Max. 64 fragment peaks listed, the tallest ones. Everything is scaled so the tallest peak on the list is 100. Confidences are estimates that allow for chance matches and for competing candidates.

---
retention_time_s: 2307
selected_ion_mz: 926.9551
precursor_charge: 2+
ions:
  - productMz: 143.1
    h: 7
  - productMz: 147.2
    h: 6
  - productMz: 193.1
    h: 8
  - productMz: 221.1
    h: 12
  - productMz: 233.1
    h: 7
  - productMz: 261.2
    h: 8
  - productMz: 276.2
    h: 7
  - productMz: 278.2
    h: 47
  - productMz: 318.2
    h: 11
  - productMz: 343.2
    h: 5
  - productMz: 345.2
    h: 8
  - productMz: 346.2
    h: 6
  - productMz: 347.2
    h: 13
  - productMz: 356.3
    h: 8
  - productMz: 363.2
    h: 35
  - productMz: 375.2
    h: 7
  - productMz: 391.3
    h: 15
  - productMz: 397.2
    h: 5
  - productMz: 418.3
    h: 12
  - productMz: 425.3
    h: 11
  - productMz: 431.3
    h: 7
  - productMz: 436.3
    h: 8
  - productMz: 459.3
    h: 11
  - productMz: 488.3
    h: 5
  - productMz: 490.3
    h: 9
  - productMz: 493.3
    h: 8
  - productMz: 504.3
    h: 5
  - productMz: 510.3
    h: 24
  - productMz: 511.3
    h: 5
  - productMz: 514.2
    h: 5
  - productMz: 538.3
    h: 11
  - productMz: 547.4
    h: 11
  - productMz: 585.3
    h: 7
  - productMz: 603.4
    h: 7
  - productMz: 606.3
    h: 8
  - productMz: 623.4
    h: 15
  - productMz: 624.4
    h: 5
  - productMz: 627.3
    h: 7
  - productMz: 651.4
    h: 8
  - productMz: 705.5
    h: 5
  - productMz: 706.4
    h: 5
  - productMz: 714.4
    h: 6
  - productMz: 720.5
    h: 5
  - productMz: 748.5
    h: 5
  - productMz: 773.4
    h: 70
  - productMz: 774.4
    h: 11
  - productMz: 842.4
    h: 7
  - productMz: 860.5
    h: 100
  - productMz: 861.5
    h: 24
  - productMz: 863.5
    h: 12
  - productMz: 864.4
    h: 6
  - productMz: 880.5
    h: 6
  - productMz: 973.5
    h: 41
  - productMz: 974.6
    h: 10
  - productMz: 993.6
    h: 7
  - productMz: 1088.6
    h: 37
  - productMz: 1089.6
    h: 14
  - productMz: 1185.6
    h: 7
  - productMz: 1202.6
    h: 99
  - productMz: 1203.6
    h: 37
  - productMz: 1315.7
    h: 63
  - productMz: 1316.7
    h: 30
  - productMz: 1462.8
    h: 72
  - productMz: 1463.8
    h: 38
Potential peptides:
#1 GYGIFLNDISPEEAAEK (confidence 0.99)
Modified residues: none
Molecular formula: C83H125N19O29
Precursor mass error: +3.6 ppm
Intensity explained: 83%
Cleavages seen: 14 of 16
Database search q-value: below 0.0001
Species: Nitrosopumilus maritimus
Observed mass: 1851.896 Da
Residues whose order the peaks leave open: G1-Y2, P11-E12
Peak identities: 147.2 y1; 276.2 y2; 347.2 y3; 418.3 y4; 547.4 y5; 773.4 y7; 860.5 y8; 973.5 y9; 1088.6 y10; 1202.6 y11; 1315.7 y12; 1462.8 y13; 221.1 b2; 278.2 b3; 391.3 b4; 538.3 b5; 651.4 b6; 880.5 b8; 993.6 b9; 842.4 y8-H2O; 1185.6 y11-NH3; 261.2 b3-NH3; 748.5 b7-NH3; 863.5 b8-NH3; 193.1 a2; 363.2 a4; 510.3 a5; 623.4 a6; 774.4 y7 isotope; 861.5 y8 isotope; 864.4 b8-NH3 isotope; 974.6 y9 isotope; 1089.6 y10 isotope; 1203.6 y11 isotope; 1316.7 y12 isotope; 1463.8 y13 isotope

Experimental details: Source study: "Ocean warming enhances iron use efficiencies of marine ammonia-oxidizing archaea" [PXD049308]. Sample origin: Nitrosopumilus maritimus SCM1. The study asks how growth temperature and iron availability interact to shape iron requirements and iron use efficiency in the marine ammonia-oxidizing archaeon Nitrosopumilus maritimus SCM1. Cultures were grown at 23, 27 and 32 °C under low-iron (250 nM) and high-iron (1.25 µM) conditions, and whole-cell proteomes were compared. Sample details: strain: SCM1; material: whole cells; medium: trace metal clean medium with 1 mM ammonia. Digestion protease: trypsin. The data come from Orbitrap Fusion. Fragments were measured at unit resolution, so match them within 0.5 m/z.